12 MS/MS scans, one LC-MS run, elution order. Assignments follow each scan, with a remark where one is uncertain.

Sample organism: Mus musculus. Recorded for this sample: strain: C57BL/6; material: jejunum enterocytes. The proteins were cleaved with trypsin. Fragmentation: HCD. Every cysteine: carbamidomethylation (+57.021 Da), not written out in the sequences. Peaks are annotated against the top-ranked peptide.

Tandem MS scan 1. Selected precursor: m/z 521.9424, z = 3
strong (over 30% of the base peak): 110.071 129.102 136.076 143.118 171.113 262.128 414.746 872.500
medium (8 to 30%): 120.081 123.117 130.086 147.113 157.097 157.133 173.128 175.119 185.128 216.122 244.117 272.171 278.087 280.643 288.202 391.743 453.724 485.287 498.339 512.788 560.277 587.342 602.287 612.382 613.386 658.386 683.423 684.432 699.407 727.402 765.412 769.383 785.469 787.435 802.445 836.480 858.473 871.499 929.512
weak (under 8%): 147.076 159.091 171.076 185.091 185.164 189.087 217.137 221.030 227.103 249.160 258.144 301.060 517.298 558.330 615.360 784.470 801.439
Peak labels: none made
Best hit: no confident match

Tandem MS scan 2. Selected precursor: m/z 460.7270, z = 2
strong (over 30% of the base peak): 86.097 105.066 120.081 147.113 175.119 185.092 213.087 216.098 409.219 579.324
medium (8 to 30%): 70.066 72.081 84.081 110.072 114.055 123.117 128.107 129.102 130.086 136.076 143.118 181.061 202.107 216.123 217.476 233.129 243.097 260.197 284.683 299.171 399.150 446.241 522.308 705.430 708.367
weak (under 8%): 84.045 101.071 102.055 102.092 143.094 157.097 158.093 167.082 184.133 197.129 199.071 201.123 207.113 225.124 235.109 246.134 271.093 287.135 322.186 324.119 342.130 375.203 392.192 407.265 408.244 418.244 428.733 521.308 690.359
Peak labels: 175.119 y1 +R | 322.186 y2 +F | 409.219 y3 +S | 522.308 y4 +I | 579.324 y5 +G | 708.367 y6 +E | 213.087 b2 +[+26.0157]-AD | 342.130 b3 +E | 399.150 b4 +G | 158.093 y1-NH3 | 392.192 y3-NH3 | 690.359 y6-H2O | 324.119 b3-H2O | 70.066 a1 | 185.092 a2 | 201.123 internal IS | 207.113 internal SF-CO | 235.109 internal SF | 84.045 imm(E-H2O) | 86.097 imm(L/I) | 102.055 imm(E) | 120.081 imm(F)
Best hit: [+26.0157]-ADEGISFR (probable)
Matched intensity: 49% | Bonds covered: 6 of 7

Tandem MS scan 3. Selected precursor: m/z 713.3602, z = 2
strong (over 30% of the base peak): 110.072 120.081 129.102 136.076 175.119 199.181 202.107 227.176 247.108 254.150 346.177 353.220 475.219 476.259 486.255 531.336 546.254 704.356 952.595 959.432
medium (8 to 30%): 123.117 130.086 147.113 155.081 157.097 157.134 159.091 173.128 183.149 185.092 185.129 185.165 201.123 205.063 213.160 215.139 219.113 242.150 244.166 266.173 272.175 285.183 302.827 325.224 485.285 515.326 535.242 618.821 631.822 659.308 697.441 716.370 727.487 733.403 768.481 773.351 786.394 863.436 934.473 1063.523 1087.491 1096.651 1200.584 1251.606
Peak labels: 175.119 y1 +R | 531.336 y4 +SLR | 733.403 y6 +SD | 476.259 y8++ +AF | 618.821 y11++ +GVE | 247.108 b2 +[+26.0157]-YG | 346.177 b3 +V | 475.219 b4 +E | 546.254 b5 +A | 1251.606 b11 | 716.370 y6-NH3 | 863.436 y7-NH3 | 934.473 y8-NH3 | 1063.523 y9-NH3 | 219.113 a2 | 704.356 parent-H2O++ | 120.081 imm(F) | 136.076 imm(Y)
Best hit: [+26.0157]-YGVEAFSDSLRR (probable)
Matched intensity: 38% | Bonds covered: 8 of 11

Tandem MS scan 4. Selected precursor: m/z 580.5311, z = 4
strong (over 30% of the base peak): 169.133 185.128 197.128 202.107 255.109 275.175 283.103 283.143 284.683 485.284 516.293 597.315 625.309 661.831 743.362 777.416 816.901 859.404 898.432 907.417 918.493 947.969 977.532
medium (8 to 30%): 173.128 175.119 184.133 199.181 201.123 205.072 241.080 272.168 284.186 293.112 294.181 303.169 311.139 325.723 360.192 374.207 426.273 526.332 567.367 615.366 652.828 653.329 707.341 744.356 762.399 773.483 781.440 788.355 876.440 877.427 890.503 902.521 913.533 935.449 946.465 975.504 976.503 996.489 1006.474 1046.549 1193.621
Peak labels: none made
Best hit: no peptide assigned

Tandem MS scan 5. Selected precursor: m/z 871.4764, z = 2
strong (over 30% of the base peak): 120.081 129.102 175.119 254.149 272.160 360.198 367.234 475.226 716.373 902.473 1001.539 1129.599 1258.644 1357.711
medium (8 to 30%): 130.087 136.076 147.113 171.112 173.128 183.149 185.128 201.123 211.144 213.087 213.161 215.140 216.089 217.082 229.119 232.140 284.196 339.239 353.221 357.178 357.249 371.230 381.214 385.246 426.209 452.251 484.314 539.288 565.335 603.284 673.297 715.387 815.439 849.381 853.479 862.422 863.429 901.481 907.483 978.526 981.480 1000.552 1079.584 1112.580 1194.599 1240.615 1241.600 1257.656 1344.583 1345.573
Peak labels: 175.119 y1 +R | 232.140 y2 +G | 360.198 y3 +Q | 475.226 y4 +N[+0.9840] | 603.284 y5 +Q | 716.373 y6 +L | 815.439 y7 +V | 902.473 y8 +S | 1001.539 y9 +V | 1129.599 y10 +Q | 1258.644 y11 +E | 1357.711 y12 +V | 185.128 b2 +LA | 272.160 b3 +S | 385.246 b4 +I | 484.314 b5 +V | 1112.580 y10-NH3 | 1240.615 y11-H2O | 1241.600 y11-NH3 | 254.149 b3-H2O | 367.234 b4-H2O | 357.249 a4 | 173.128 internal SI-CO | 201.123 internal SI | 213.161 internal IV | 229.119 internal VE | 357.178 internal VEQ | 371.230 internal ASIV
Best hit: LASIVEQVSVLQN[+0.9840]QGR (confident)
Matched intensity: 64% | Bonds covered: 14 of 15

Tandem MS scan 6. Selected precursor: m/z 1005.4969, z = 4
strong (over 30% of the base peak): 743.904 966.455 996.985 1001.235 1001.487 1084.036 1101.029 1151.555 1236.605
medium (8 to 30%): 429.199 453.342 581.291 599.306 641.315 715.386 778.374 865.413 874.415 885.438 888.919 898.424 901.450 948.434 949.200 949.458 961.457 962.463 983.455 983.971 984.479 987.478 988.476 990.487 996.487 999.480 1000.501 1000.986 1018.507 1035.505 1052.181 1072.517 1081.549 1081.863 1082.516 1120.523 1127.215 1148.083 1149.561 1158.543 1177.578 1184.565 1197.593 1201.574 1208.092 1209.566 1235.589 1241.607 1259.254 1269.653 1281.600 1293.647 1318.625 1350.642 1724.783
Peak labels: 715.386 y13++ | 1035.505 y18++ | 1084.036 y19++ +P | 1148.083 y20++ +K | 1269.653 y23++ +GSV | 1018.507 y28+++ | 1052.181 y29+++ +T | 641.315 b6 | 778.374 b7 +H | 865.413 b8 +S | 966.455 b9 +T | 1318.625 b13 | 1724.783 b17 | 1082.516 b30+++ | 1120.523 b31+++ +N | 948.434 b9-H2O | 1000.986 parent-H2O++++ | 1001.235 parent-NH3++++ | 1001.487 parent-NH3++++ isotope
Best hit: [+26.0157]-LSLEGDHSTPPSAYGSVKPYTNFDAERDALNIETAVK (unlikely)

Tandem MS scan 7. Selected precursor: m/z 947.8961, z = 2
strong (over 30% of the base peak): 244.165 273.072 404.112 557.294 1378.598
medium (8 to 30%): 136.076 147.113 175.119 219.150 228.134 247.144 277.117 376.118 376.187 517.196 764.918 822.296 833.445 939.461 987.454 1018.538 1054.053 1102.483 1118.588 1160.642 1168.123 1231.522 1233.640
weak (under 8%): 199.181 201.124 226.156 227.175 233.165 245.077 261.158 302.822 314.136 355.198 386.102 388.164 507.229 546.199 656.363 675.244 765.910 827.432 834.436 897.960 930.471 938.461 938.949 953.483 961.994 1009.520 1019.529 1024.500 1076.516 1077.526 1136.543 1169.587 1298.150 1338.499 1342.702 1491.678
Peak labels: 147.113 y1 +K | 244.165 y2 +P | 557.294 y5 +PSE | 656.363 y6 +V | 827.432 y8 +GN | 987.454 y9 +C | 1102.483 y10 +D | 1231.522 y11 +E | 1378.598 y12 +F | 1491.678 y13 +I | 273.072 b2 +[+42.0106]-DD | 404.112 b3 +M | 517.196 b4 +I | 1338.499 b11 | 226.156 y2-H2O | 355.198 y3-H2O | 386.102 b3-H2O | 245.077 a2 | 376.118 a3 | 233.165 internal IF-CO | 261.158 internal IF | 277.117 internal FE | 314.136 internal PSE | 507.229 internal DMIF
Best hit: [+42.0106]-DDMIFEDCGNVPSEPK (likely)

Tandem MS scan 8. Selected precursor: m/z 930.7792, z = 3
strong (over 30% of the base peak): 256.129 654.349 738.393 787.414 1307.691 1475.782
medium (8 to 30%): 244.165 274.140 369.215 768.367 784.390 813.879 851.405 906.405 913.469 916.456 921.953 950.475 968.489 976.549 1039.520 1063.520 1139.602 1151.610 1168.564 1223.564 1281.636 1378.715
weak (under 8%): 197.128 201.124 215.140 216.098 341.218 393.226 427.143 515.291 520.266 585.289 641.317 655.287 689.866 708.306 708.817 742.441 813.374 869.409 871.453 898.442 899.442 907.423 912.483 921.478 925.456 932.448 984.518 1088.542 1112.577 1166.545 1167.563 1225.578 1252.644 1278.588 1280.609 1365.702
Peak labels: none made
Best hit: no peptide assigned

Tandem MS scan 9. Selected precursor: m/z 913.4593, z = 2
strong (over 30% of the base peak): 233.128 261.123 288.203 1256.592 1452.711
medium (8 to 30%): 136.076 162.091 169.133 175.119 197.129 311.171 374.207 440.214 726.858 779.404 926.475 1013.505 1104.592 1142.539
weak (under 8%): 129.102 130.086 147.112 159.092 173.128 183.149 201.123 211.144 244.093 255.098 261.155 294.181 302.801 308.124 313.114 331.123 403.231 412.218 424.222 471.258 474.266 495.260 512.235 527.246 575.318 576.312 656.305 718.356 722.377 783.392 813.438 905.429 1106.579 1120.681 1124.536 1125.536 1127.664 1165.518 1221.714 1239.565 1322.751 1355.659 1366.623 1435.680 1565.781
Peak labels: 175.119 y1 +R | 288.203 y2 +L | 403.231 y3 +D | 474.266 y4 +A | 575.318 y5 +T | 722.377 y6 +F | 779.404 y7 +G | 926.475 y8 +F | 1013.505 y9 +S | 1142.539 y10 +E | 1256.592 y11 +N | 1355.659 y12 +V | 1452.711 y13 +P | 726.858 y13++ | 1565.781 y14 +L | 783.392 y14++ | 261.123 b2 +[+26.0157]-AY | 374.207 b3 +L | 471.258 b4 +P | 1124.536 y10-H2O | 1239.565 y11-NH3 | 1435.680 y13-NH3 | 233.128 a2 | 169.133 internal PV-CO | 183.149 internal LP-CO | 197.129 internal PV | 211.144 internal LP | 244.093 internal NE | 311.171 internal PVN | 313.114 internal NES-H2O | 331.123 internal NES | 440.214 internal PVNE | 527.246 internal PVNES | 136.076 imm(Y) | 1125.536 y10-H2O isotope
Best hit: [+26.0157]-AYLPVNESFGFTADLR (probable)
Matched intensity: 84% | Bonds covered: 14 of 15

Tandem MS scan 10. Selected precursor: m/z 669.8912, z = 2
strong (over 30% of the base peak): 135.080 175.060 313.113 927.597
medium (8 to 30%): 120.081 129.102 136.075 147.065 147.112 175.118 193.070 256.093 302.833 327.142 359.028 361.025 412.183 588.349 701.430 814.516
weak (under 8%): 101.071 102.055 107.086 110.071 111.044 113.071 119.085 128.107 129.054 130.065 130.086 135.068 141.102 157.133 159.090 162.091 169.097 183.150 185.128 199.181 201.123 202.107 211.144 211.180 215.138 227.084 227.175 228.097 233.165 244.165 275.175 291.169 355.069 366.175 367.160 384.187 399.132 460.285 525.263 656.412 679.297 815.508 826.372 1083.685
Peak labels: 175.118 y1 +R | 460.285 y4 +ALT | 588.349 y5 +Q | 701.430 y6 +L | 814.516 y7 +L | 927.597 y8 +L | 1083.685 y10 +GV | 256.093 b2 +[+26.0157]-ND | 313.113 b3 +G | 412.183 b4 +V | 525.263 b5 +L | 113.071 a1 | 228.097 a2 | 384.187 a4 | 101.071 imm(Q)
Best hit: [+26.0157]-NDGVLLLQALTR (probable)
Matched intensity: 30% | Bonds covered: 8 of 11

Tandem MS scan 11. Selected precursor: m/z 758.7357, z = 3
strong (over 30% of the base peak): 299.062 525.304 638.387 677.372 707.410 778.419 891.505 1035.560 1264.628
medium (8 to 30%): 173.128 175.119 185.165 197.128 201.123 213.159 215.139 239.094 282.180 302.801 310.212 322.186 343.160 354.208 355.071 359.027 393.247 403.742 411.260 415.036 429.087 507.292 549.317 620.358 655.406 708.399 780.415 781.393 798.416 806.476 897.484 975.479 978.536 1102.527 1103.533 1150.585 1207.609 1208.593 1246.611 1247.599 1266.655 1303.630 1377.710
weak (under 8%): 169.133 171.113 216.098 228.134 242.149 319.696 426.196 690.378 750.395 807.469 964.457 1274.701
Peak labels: 175.119 y1 +R | 322.186 y2 +F | 549.317 y4 +NL | 620.358 y5 +A | 677.372 y6 +G | 778.419 y7 +T | 891.505 y8 +L | 978.536 y9 +S | 1035.560 y10 +G | 1150.585 y11 +D | 1207.609 y12 +G | 1264.628 y13 +G | 1377.710 y14 +I | 197.128 b2 +[+26.0157]-LG | 310.212 b3 +I | 411.260 b4 +T | 525.304 b5 +N | 638.387 b6 +L | 798.416 b7 +C | 897.484 b8 +V | 1246.611 y13-H2O | 1247.599 y13-NH3 | 393.247 b4-H2O | 507.292 b5-H2O | 780.415 b7-H2O | 781.393 b7-NH3 | 169.133 a2 | 171.113 internal GI | 173.128 internal SL-CO | 185.165 internal VI-CO | 201.123 internal SL | 213.159 internal VI | 215.139 internal IT | 216.098 internal TN | 228.134 internal NL | 343.160 internal IGGD
Best hit: [+26.0157]-LGITNLCVIGGDGSLTGANLFR (probable)
Matched intensity: 70% | Bonds covered: 19 of 21

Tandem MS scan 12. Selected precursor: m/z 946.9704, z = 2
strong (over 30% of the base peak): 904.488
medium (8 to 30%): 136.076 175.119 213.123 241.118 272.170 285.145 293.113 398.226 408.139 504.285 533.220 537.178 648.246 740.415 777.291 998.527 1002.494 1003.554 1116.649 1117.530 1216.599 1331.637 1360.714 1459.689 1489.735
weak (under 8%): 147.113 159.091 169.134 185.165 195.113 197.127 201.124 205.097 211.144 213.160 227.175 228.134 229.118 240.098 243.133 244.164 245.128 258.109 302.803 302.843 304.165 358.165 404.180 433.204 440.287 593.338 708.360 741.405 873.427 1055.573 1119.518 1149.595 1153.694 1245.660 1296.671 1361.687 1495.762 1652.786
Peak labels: 175.119 y1 +R | 708.360 y6 | 904.488 y8 +PV | 1003.554 y9 +V | 1116.649 y10 +L | 1245.660 y11 +E | 1360.714 y12 +D | 1489.735 y13 +E | 1652.786 y14 +Y | 241.118 b2 +[+26.0157]-DV | 404.180 b3 +Y | 533.220 b4 +E | 648.246 b5 +D | 777.291 b6 +E | 213.123 a2 | 169.134 internal VP-CO | 185.165 internal LV-CO | 197.127 internal VP | 201.124 internal TV | 213.160 internal LV | 243.133 internal EL | 293.113 internal YE | 408.139 internal YED | 537.178 internal YEDE | 136.076 imm(Y)
Best hit: [+26.0157]-DVYEDELVPVFETVGR (probable)
Matched intensity: 58% | Bonds covered: 9 of 15